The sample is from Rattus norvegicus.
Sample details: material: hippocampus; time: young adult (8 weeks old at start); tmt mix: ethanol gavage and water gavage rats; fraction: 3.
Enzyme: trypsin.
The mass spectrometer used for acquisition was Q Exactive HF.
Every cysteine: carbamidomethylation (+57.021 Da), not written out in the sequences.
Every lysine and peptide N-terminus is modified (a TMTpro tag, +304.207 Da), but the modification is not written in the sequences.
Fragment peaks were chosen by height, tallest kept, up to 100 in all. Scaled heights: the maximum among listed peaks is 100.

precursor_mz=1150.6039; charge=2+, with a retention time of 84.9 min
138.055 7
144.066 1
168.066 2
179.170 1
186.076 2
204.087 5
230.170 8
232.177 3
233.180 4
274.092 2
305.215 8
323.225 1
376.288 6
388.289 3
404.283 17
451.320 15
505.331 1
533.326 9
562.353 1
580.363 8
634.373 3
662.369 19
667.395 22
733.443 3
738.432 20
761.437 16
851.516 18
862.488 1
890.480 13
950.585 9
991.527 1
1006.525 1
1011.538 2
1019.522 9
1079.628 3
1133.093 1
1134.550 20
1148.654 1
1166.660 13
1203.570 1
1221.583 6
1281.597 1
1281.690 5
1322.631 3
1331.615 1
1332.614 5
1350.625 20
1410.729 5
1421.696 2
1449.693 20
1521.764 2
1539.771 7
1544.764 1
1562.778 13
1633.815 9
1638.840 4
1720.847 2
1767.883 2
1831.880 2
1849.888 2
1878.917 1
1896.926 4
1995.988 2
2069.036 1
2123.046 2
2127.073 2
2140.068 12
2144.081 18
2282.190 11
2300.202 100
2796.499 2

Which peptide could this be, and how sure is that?
VEEVEEDSEVLASEK (0.99)

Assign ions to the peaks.
2300.20 precursor+; 667.40 y3+; 738.43 y4+; 1449.69 b10+; 1134.55 b7+; 1350.63 b9+; 662.37 b3+; 851.52 y5+; 404.28 b1+; 761.44 b4+; 451.32 y1+; 890.48 b5+; 1562.78 b11+; 1166.66 y8+; 533.33 b2+; 1019.52 b6+; 950.59 y6+; 1633.82 b12+; 305.22 cleaved tag; 580.36 y2+; 1539.77 y11+; 376.29 a1+; 1221.58 b8+; 1332.61 b9-H2O+; 1281.69 y9+; 1410.73 y10+; 1896.93 y14+; 1638.84 y12+; 1079.63 y7+; 733.44 a4+; 634.37 a3+; 1322.63 a9+; 1767.88 y13+; 1720.85 b13+; 1831.88 b14-H2O+; 1421.70 a10+; 1849.89 b14+; 1521.76 y11-H2O+; 1203.57 b8-H2O+; 1878.92 y14-H2O+; 562.35 y2-H2O+; 862.49 a5+; 505.33 a2+; 991.53 a6+; 1148.65 y8-H2O+; 1544.76 b11-H2O+

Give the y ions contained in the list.
y1, y2, y3, y4, y5, y6, y7, y8, y9, y10, y11, y12, y13 and y14.

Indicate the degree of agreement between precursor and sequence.
Calculated m/z 1150.6037 implies an error of +0.2 ppm.

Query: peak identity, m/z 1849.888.
The peak at m/z 1849.888 is assigned to b14+, which represents the first 14 residues (VEEVEEDSEVLASE), charge 1+.

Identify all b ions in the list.
b1, b2, b3, b4, b5, b6, b7, b8, b9, b10, b11, b12, b13 and b14.